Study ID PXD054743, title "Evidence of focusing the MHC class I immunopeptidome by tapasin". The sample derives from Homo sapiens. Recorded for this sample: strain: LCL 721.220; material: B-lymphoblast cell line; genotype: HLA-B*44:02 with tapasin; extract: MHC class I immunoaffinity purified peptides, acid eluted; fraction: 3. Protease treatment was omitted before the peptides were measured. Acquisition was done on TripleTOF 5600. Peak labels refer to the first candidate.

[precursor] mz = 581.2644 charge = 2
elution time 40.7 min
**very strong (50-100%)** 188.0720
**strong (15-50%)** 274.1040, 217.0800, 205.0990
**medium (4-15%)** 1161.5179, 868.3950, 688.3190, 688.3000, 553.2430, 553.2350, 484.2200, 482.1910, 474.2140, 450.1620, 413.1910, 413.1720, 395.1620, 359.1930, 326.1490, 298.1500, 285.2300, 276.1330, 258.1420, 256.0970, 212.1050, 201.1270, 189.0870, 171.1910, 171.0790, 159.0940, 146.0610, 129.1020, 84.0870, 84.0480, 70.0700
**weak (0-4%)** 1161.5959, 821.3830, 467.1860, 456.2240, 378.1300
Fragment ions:
mz,ion
205.0990,y(1) +W
276.1330,y(2) +A
688.3000,y(6)
217.0800,b(2) +SE
274.1040,b(3) +G
474.2140,b(5) +IS
256.0970,b(3)-H2O
868.3950,b(9)-H2O
189.0870,a(2)
1161.5179,parent
258.1420,internal GIS
159.0940,imm W
Top hit: SEGISPNNSAW
Estimated probability: 90%
Monoisotopic mass: 1160.5098 Da
Precursor mass error: +3.8 ppm
Protein match: S100P-binding protein (S100PBP, Q96BU1)
Protein's organism: Homo sapiens
Order not fixed by the main ion series: S1-E2, I4-S5, P6-S9